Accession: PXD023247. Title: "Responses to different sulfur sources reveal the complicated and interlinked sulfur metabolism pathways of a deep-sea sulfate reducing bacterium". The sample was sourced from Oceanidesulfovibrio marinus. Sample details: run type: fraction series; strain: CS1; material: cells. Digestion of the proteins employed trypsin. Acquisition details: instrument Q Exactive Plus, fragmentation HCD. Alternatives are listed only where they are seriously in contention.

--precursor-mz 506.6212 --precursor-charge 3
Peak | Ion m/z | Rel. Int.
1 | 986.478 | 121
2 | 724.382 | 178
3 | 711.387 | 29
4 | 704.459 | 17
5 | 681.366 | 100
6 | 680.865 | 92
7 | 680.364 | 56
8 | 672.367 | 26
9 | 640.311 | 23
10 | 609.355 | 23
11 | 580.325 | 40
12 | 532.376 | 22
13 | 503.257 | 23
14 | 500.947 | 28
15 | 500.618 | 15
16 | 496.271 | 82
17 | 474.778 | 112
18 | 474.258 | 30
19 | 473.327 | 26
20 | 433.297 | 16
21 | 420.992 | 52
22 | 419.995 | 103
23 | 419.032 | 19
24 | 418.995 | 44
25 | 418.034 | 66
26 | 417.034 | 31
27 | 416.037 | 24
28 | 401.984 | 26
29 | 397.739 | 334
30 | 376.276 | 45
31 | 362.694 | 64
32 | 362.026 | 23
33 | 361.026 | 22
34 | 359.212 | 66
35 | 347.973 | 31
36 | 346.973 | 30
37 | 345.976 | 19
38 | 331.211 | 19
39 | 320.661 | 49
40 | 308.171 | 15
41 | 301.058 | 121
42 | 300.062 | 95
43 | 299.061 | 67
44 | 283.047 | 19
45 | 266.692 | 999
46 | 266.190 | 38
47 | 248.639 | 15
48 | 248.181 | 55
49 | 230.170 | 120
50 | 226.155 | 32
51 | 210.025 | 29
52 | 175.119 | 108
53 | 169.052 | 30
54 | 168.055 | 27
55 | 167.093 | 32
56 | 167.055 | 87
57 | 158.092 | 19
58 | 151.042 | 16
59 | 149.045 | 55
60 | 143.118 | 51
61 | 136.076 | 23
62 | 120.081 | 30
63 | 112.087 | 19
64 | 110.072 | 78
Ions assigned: 266.692 y2 2+; 397.739 y4 2+; 724.382 b4; 986.478 b6; 230.170 tag ion; 175.119 y1; 496.271 b2; 110.072 imm(H); 359.212 b1; 362.694 b4 2+; 580.325 y7 2+; 120.081 imm(F); 500.947 prec-NH3 3+; 672.367 b7 2+; 609.355 b3; 532.376 y2; 112.087 imm(R-NH3); 158.092 y1-NH3; 500.618 prec-H2O 3+; 248.639 b2 2+
Putative peptide: (tmt)-EHLDFDK(tmt)R
Confidence in the match: 98%
Modifications: a TMT 6/10/11-plex tag on the N-terminus and a TMT 6/10/11-plex tag on K7
Calculated mass: 1516.8404 Da
Mass error: +0.9 ppm
Share of listed intensity explained: 55%
Bond coverage: 6 of 7
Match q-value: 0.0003
Precursor neutral mass: 1516.842 Da
Residues the ladder does not order: F5-D6